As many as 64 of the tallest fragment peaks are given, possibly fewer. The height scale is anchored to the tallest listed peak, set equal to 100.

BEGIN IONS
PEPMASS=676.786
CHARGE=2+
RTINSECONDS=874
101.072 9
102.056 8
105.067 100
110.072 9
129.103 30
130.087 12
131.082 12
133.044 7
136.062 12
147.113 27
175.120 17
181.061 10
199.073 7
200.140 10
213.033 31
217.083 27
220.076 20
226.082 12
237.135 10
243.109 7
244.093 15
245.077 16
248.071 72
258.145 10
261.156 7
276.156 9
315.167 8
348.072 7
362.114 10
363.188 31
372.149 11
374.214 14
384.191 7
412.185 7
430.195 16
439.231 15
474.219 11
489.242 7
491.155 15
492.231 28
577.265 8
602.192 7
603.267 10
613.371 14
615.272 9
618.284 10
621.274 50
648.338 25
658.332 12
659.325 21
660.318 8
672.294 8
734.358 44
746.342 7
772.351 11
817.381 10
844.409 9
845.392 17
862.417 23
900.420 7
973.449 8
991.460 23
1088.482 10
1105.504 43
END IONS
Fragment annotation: y1 +K = 147.113, y2 +E = 276.156, y3 +S = 363.188, y4 +E = 492.231, y5 +E = 621.274, y6 +I = 734.358, y7 +Q = 862.417, y8 +E = 991.460, y9 +N = 1105.504, b2 +SC[Carbamidomethyl] = 248.071, b3 +N = 362.114, b4 +E = 491.155, y1-H2O = 129.103, y1-NH3 = 130.087, y2-H2O = 258.145, y4-H2O = 474.219, y5-H2O = 603.267, y7-H2O = 844.409, y7-NH3 = 845.392, y8-H2O = 973.449, y9-NH3 = 1088.482, b5-NH3 = 602.192, a2 = 220.076, int. ES-H2O = 199.073, int. ES = 217.083, int. NE-H2O = 226.082, int. NE = 244.093, Imm-Q = 101.072, Imm-E = 102.056, Imm-C(cam) = 133.044
First choice: SC[Carbamidomethyl]NEQIEESEK, 99%
Molecular formula: C52H85N15O25S
Theoretical neutral mass: 1351.5562 Da
Organism: Homo sapiens
Measured neutral mass: 1351.557 Da

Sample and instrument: Origin (species): Homo sapiens. Sample details: time: 1 h; method: label-free. Proteins were proteolysed with trypsin. Method used for fragmentation: HCD.